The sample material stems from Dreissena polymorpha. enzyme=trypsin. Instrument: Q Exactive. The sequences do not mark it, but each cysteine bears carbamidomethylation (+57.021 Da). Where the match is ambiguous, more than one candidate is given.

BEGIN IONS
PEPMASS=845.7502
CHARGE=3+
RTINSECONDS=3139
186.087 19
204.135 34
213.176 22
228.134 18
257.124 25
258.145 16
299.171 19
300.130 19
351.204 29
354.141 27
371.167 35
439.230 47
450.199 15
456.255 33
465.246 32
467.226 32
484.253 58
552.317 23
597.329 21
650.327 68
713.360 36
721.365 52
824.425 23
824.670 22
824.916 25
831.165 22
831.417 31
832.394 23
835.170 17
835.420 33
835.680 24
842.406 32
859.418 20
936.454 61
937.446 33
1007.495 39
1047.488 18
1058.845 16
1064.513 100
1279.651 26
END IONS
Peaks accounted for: no ion series assigned
Likeliest peptide: none found